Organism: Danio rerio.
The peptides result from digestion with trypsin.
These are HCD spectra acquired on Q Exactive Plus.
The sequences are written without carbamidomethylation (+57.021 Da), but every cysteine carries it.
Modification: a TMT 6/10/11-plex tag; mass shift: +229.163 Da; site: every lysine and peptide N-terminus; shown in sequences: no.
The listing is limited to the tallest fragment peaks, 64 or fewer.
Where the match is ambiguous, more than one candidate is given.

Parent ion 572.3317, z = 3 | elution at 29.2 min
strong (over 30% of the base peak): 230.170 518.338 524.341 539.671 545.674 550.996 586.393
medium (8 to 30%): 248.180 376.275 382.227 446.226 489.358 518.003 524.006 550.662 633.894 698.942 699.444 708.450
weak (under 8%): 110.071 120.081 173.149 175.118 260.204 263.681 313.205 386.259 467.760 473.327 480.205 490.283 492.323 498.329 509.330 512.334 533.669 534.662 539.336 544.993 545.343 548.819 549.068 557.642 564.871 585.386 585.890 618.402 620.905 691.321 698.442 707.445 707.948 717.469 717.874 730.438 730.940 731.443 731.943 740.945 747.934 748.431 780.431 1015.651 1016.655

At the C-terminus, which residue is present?
Lysine (K).

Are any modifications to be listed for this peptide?
Yes, specifically oxidation on M1 and phosphorylation on S2.

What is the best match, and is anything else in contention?
M(+15.99)S(+79.97)PKVELK [almost certain]

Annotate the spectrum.
ion	m/z
y1	376.275
y2	489.358
y3	618.402
y4	717.469
y6++	586.393
y7-H3PO4++	620.905
b2-H3PO4	446.226
b2-CH4SO	480.205
parent-H3PO4+++	539.671
parent-CH4SO+++	550.996
whole tag	230.170

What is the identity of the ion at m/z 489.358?
The m/z 489.358 peak is y2, meaning the last 2 residues (LK), charge 1+.